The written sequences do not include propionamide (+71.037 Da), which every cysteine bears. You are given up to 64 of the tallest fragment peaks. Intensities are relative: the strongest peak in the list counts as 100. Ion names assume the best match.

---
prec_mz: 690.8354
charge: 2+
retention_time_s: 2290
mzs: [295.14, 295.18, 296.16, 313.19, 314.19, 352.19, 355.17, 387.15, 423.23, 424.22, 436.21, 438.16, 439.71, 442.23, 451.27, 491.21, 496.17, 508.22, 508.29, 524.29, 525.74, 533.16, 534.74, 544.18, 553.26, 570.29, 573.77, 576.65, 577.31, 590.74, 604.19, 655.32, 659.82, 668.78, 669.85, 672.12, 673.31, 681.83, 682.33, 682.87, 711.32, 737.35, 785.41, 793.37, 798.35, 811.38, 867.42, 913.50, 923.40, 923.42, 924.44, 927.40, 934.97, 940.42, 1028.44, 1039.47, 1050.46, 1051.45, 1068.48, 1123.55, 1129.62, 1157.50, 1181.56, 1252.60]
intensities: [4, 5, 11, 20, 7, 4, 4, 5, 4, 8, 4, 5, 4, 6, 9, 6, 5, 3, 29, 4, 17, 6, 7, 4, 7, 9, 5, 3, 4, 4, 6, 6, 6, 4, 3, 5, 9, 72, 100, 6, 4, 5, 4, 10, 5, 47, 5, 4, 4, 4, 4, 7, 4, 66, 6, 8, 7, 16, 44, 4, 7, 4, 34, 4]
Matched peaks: 295.18: b3-H2O, 313.19: b3, 387.15: int. QEE, 423.23: b4-H2O, 424.22: b4-NH3, 442.23: int. ALQE, 451.27: y3, 508.22: int. CGYL, 508.29: y4, 525.74: y8-H2O++, 534.74: y8++, 553.26: b5-NH3, 570.29: b5, 681.83: parent-H2O++, 682.33: y5, 793.37: y6-H2O, 811.38: y6, 923.40: y7-NH3, 940.42: y7, 1050.46: y8-H2O, 1051.45: y8-NH3, 1068.48: y8, 1181.56: y9, 1252.60: y10
Ranking: {"QALQEECGYLR": 0.99}
PTMs: only the fixed ones | Chemical formula: C58H93N17O20S | Precursor error: +4.3 ppm | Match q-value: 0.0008 | Protein match: Neurofilament heavy polypeptide (NEFH, P12036) | Protein positions: 221-231 | Species: Homo sapiens | Precursor neutral mass: 1379.656 Da | Order not shown by the fragments: Y9-R11

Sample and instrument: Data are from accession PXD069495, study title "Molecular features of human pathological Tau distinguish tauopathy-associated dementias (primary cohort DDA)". Biological source: Homo sapiens. The sample: material: cerebral cortex; clinical group: chronic traumatic encephalopathy; extract: sarkosyl-insoluble fraction. Proteolytic enzyme: trypsin. Acquisition instrument: timsTOF Pro.